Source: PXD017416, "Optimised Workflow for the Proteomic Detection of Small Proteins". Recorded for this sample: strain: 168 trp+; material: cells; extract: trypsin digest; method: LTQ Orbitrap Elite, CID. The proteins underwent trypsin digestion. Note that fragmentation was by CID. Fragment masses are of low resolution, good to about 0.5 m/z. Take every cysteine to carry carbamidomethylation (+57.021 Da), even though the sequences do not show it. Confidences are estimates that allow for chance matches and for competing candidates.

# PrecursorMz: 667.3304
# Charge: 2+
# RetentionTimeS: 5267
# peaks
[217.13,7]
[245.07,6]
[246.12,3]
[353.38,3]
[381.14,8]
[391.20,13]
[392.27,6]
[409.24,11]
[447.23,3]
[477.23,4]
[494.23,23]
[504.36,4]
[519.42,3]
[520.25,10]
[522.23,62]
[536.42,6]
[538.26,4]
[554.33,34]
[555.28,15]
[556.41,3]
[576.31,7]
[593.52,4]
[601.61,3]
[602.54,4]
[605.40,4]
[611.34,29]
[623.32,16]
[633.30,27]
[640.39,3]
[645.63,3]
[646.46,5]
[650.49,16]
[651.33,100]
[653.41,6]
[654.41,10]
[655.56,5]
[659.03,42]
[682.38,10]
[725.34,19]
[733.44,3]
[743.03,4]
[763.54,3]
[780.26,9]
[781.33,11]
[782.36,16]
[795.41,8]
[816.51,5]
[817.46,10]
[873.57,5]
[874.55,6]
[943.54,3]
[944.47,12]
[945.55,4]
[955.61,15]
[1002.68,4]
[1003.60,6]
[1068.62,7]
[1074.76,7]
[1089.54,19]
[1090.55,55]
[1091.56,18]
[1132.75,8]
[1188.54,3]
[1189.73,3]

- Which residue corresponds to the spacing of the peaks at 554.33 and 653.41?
  The gap equals 99.08 and corresponds to valine (V), which has a residue mass of 99.07.

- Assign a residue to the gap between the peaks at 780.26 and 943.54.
  Measured gap 163.28 versus residue mass 163.06: a match to tyrosine (Y).

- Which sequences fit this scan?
  MISGEYVYPFK
Confidence: high, 99%

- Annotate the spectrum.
  391.20 (y3) | 554.33 (y4) | 653.41 (y5) | 816.51 (y6) | 1002.68 (y8) | 1089.54 (y9) | 245.07 (b2) | 780.26 (b7) | 943.54 (b8) | 217.13 (a2) | 555.28 (y4+i)

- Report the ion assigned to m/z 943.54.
  What appears at m/z 943.54 is b8, namely the first 8 residues (MISGEYVY), charge 1+.

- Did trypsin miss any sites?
  Zero missed sites.

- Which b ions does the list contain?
  b2, b7 and b8.

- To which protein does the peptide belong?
  Mannose-6-phosphate isomerase ManA (manA, O31646), residues 278 to 288.